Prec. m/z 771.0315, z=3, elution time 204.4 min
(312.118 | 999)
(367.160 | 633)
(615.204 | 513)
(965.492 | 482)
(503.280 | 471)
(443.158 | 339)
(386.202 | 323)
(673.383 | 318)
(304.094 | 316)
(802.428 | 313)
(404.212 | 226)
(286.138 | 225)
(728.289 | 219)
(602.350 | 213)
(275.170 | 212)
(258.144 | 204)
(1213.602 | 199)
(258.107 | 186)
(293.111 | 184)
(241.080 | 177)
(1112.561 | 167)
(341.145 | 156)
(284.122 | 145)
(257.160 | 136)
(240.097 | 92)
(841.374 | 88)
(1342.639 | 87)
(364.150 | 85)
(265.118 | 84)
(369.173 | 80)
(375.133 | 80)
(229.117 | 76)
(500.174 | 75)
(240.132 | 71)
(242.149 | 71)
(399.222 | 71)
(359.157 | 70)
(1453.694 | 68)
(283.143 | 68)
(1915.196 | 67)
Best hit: (-17.03)-QEAMGDLIQETFYEAVVEQK
Match confidence: 99%
Chemical formula: C102H155N23O36S; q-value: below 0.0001; Taxon: Pseudomonas aeruginosa; Order not fixed by the main ion series: Q1-E2, Q19-K20
Fragment assignments:
(312.118 | 999) [b3]
(367.160 | 633) [n/a]
(615.204 | 513) [b6]
(965.492 | 482) [y8]
(503.280 | 471) [y4]
(443.158 | 339) [b4]
(386.202 | 323) [y3-H2O]
(673.383 | 318) [y6]
(304.094 | 316) [internal MGD]
(802.428 | 313) [y7]
(404.212 | 226) [y3]
(286.138 | 225) [internal GDL]
(728.289 | 219) [b7]
(602.350 | 213) [y5]
(275.170 | 212) [y2]
(258.144 | 204) [y2-NH3]
(1213.602 | 199) [y10]
(258.107 | 186) [internal QE]
(293.111 | 184) [internal YE]
(241.080 | 177) [b2]
(1112.561 | 167) [y9]
(341.145 | 156) [internal QET-H2O]
(284.122 | 145) [a3]
(257.160 | 136) [y2-H2O]
(240.097 | 92) [internal QE-H2O]
(841.374 | 88) [b8]
(1342.639 | 87) [y11]
(364.150 | 85) [internal YEA]
(265.118 | 84) [internal YE-CO]
(369.173 | 80) [n/a]
(375.133 | 80) [internal AMGD]
(229.117 | 76) [internal DL]
(500.174 | 75) [b5]
(240.132 | 71) [n/a]
(242.149 | 71) [internal IQ]
(399.222 | 71) [internal GDLI]
(359.157 | 70) [internal QET]
(1453.694 | 68) [y12-NH3]
(283.143 | 68) [n/a]
(1915.196 | 67) [n/a]

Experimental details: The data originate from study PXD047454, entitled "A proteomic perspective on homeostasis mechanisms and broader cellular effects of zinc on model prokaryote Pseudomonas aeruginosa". Sample species: Pseudomonas aeruginosa PAO1. Recorded for this sample: material: cells; medium: M9 minimal medium; time: 16 h (mid-log phase). Digestion protease: trypsin. Instrument used: Q Exactive.